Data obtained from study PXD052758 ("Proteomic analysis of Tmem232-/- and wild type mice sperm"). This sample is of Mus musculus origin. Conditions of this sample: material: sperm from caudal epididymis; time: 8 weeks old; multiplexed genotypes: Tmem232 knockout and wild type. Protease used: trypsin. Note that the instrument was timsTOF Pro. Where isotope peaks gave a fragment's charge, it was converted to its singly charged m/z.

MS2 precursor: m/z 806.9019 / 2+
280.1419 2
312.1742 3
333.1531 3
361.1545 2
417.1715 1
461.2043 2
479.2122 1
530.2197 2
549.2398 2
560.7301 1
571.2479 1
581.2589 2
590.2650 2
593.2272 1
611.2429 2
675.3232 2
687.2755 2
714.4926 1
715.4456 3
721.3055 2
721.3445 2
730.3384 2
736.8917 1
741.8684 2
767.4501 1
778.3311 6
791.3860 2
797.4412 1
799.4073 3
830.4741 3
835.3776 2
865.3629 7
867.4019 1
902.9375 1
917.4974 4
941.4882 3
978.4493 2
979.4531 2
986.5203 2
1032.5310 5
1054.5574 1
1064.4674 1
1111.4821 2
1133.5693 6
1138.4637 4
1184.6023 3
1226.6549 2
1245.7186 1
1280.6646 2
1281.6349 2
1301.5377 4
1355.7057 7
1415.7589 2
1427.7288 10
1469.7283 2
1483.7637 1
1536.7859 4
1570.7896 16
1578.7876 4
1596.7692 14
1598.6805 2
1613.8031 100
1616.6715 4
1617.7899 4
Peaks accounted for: 715.45 -> y6 | 830.47 -> y7 | 917.50 -> y8 | 1032.53 -> y9 | 1133.57 -> y10 | 1280.66 -> y11 | 1427.73 -> y12 | 333.15 -> b3 | 1111.48 -> b10
Peptide candidates:
1. GQFFTDSN(deam)GREILK | 75%